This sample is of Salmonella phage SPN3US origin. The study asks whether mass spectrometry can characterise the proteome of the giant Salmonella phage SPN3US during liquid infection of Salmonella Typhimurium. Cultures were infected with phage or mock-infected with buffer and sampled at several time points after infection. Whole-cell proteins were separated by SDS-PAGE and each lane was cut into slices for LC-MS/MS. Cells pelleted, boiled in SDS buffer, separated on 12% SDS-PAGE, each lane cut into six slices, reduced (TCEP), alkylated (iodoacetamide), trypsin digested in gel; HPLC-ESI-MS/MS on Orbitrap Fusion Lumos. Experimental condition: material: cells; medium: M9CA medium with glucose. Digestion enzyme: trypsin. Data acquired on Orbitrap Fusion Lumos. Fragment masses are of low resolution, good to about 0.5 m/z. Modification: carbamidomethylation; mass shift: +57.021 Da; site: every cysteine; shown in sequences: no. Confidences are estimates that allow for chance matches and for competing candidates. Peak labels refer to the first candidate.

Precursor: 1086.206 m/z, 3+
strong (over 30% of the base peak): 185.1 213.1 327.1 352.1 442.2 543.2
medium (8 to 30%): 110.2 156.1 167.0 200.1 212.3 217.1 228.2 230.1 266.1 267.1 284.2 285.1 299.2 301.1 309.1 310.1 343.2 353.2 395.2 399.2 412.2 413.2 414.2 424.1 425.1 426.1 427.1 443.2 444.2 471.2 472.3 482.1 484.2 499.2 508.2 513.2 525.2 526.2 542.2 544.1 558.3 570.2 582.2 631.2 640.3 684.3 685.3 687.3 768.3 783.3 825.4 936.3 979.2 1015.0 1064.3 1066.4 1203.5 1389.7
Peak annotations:
284.2 → y2
413.2 → y3
484.2 → y4
631.2 → y5
768.3 → y6
825.4 → y7
1066.4 → y9
1203.5 → y10
979.2 → y17(2+)
1015.0 → y18(2+)
1064.3 → y19(2+)
213.1 → b2
327.1 → b3
442.2 → b4
543.2 → b5
687.3 → b7
266.1 → y2-H2O
395.2 → y3-H2O
309.1 → b3-H2O
424.1 → b4-H2O
425.1 → b4-NH3
582.2 → b6-H2O
185.1 → a2
299.2 → a3
110.2 → immonium H
443.2 → b4 13C
544.1 → b5 13C
Best candidate: [Delta:H(2)C(2)]-DANDTGSTDVQVALLTAQINHLQGHFAEHK (confidence 0.90)
Mods: an acetaldehyde adduct on the N-terminus
Cleavages seen: 16 of 29